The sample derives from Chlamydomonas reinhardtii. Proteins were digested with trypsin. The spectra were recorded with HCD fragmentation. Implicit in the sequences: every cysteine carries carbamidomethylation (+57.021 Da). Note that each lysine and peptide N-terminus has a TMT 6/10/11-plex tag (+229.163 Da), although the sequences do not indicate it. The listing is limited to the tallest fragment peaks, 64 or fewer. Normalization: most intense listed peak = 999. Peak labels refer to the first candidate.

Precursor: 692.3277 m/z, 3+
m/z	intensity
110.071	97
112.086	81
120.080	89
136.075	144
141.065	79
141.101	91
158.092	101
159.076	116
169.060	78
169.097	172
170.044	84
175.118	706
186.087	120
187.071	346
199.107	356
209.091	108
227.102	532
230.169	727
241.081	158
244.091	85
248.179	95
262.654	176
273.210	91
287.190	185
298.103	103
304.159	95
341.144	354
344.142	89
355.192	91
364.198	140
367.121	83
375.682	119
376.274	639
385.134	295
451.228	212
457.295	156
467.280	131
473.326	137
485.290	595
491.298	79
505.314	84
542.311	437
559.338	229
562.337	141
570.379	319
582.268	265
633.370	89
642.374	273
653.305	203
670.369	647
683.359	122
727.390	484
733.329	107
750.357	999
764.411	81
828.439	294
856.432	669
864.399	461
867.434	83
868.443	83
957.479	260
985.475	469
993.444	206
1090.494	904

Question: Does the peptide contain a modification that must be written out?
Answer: No, none.

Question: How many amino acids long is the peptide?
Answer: The peptide is 17 residues long.

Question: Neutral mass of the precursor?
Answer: First m/z − 1.00728, then × 3: 2073.961 Da.

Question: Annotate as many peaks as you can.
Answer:
mz,ion
175.12,y1 +R
304.16,y2 +E
451.23,y3 +F
582.27,y4 +M
653.31,y5 +A
750.36,y6 +P
375.68,y6^2+
864.40,y7 +N
993.44,y8 +E
1090.49,y9 +P
287.19,b1 +G
485.29,b3 +PT
542.31,b4 +G
670.37,b5 +Q
727.39,b6 +G
856.43,b7 +E
985.48,b8 +E
158.09,y1-NH3
733.33,y6-NH3
467.28,b3-H2O
457.30,a3
642.37,a5
828.44,a7
957.48,a8
141.07,internal-TG-H2O
141.10,internal-PA-CO
159.08,internal-TG
169.06,internal-GE-H2O
169.10,internal-PA
186.09,internal-GQ
187.07,internal-GE
199.11,internal-PT
209.09,internal-EP-H2O
227.10,internal-EP
244.09,internal-EN
341.14,internal-PEN
112.09,immonium R-NH3
120.08,immonium F
230.17,tag ion

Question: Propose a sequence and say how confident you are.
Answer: GPTGQGEEPENPAMFER, probability 0.99